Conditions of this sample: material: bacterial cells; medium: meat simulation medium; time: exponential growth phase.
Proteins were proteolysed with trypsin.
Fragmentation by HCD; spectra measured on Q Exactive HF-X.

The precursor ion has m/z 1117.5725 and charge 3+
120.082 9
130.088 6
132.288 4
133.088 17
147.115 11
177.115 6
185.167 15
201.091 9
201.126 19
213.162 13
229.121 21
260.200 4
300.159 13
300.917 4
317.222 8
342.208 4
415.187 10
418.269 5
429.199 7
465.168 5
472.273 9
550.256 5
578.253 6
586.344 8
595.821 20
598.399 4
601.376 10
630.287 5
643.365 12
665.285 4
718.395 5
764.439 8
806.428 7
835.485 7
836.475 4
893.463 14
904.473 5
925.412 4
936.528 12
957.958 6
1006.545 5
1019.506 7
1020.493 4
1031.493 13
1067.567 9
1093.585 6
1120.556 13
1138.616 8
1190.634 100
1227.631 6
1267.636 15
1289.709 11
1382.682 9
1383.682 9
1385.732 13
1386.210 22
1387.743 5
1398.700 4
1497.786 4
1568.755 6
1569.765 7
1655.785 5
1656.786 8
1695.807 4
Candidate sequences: {"LVESAGAEYLHIDVMDGNFVPSISYGPGWVK": 0.85, "LVEAAGAEYLHIDVM[Oxidation]DGNFVPSISYGPGWVK": 0.05}
Elemental formula: C154H228N36O46S
Monoisotopic mass: 3349.6329 Da
Mass error: +18.7 ppm
Intensity explained: 53%
Bond coverage: 14 of 30
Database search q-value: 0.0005
Precursor neutral mass: 3349.696 Da
Residues the ladder does not order: L1-V2, S4-D13, M15-N18, P27-V30
Peak labels under the best match: 147.115 -> y1 | 586.344 -> y5 | 643.365 -> y6 | 806.428 -> y7 | 893.463 -> y8 | 1006.545 -> y9 | 1093.585 -> y10 | 1190.634 -> y11 | 595.821 -> y11²⁺ | 1289.709 -> y12 | 1569.765 -> y29²⁺ | 213.162 -> b2 | 342.208 -> b3 | 1398.700 -> b13 | 1497.786 -> b14 | 957.958 -> b18²⁺ | 1031.493 -> b19²⁺ | 130.088 -> y1-NH3 | 1120.556 -> b21-H2O²⁺ | 185.167 -> a2 | 201.091 -> int(AE) | 201.126 -> int(SI) | 229.121 -> int(VE) | 120.082 -> imm F